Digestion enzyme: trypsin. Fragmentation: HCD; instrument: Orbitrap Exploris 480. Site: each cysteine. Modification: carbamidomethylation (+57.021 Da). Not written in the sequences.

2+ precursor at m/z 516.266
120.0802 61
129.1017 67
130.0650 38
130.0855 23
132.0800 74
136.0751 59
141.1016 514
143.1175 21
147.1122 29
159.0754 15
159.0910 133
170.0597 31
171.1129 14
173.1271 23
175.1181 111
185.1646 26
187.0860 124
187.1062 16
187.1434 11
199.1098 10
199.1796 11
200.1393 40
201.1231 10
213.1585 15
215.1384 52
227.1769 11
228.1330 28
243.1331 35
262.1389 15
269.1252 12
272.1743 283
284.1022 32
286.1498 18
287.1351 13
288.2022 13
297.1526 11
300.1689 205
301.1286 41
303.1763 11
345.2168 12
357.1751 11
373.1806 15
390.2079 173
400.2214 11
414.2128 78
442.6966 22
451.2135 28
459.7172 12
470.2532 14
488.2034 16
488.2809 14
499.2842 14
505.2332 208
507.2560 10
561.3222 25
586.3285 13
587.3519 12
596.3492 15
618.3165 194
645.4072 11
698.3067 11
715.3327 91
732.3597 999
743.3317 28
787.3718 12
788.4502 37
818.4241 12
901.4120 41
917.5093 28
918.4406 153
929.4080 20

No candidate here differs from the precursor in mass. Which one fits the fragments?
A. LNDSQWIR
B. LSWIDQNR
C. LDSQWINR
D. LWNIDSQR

It is D, LWNIDSQR. Count of matched b and y ions: 5 for A, 4 for B, 3 for C and 9 for D.

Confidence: firm, 99%
Peak labels: Imm-W (159.0910) | y1 (175.1181) | int(NI-28) (200.1393) | int(NI) (228.1330) | a2 (272.1743) | y2-17 (286.1498) | b2 (300.1689) | int(WN) (301.1286) | y2 (303.1763) | y3-17 (373.1806) | y3 (390.2079) | b3 (414.2128) | y7-17^2 (451.2135) | y4-17 (488.2034) | y4 (505.2332) | prec-18^2 (507.2560) | y5 (618.3165) | y6-17 (715.3327) | y6 (732.3597) | y7-17 (901.4120) | y7 (918.4406)